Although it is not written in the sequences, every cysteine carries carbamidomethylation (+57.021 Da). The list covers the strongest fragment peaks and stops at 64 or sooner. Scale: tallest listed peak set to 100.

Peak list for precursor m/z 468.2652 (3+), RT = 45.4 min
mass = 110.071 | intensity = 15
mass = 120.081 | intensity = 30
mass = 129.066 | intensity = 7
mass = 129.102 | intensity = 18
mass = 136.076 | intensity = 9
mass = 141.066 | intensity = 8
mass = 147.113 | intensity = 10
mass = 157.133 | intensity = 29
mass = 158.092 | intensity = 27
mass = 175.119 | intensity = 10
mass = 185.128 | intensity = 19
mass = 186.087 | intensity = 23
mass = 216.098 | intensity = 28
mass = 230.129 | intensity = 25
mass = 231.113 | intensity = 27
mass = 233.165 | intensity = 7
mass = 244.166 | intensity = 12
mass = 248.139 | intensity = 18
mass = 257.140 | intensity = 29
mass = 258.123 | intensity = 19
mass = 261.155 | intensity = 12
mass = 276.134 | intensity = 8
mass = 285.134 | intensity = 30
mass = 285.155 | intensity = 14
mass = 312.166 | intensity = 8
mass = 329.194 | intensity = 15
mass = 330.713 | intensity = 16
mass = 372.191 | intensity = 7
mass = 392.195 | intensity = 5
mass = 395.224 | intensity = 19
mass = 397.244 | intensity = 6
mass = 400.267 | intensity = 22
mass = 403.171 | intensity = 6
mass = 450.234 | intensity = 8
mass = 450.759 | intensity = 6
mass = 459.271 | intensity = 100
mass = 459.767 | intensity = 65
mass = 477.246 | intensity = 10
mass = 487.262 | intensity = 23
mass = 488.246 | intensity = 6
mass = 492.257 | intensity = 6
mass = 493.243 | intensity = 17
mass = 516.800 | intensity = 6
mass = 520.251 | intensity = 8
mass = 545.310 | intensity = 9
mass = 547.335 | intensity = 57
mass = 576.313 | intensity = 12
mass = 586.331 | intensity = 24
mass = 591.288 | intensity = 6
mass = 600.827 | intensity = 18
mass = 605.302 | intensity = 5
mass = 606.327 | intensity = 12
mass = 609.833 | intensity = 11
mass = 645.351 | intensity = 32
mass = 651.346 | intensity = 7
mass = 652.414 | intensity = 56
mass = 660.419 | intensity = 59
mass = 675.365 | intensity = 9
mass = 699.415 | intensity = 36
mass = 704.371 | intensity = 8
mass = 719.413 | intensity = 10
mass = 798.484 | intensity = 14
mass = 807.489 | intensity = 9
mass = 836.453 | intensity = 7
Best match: LAEGPHVIVGTPGR
Probability correct: 99%
Modified residues: none
Calculated mass: 1401.7728 Da
Precursor error: +0.7 ppm
Share of listed intensity explained: 36%
Cleavages seen: 10 of 13
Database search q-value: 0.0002
Species: Phaffia rhodozyma
Residues the ladder does not order: P5-H6, G10-T11, P12-G13
Peaks accounted for: [(110.071, "imm H"), (157.133, "a2"), (158.092, "y1-17"), (175.119, "y1"), (185.128, "b2"), (285.155, "y6-17^2"), (312.166, "y3-17"), (329.194, "y3"), (450.234, "b5-18"), (459.271, "y9-18^2"), (487.262, "y5"), (516.800, "y10^2"), (545.310, "y11^2"), (586.331, "y6"), (600.827, "y12-18^2"), (605.302, "b6"), (609.833, "y12^2"), (645.351, "y13^2"), (699.415, "y7"), (704.371, "b7"), (798.484, "y8")]
Another precursor seems to contribute: TNLLTMNK [z=2] - y1 147.113, b2 216.098, y2 261.155, y3 392.195, y4 493.243, y5 606.327, y6 719.413

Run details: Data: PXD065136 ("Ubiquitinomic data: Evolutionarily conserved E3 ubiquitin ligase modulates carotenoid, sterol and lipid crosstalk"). The sample was obtained from Phaffia rhodozyma. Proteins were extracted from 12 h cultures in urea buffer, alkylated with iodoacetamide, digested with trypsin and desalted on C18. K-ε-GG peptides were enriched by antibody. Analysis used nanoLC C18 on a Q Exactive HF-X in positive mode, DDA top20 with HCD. Sample details: strain: CBS 6938; genotype: wild type; material: cells; time: 12 h culture; extract: K-ε-GG ubiquitin remnant peptide enrichment. Protease: trypsin. Instrument: Q Exactive HF-X; fragmentation: HCD.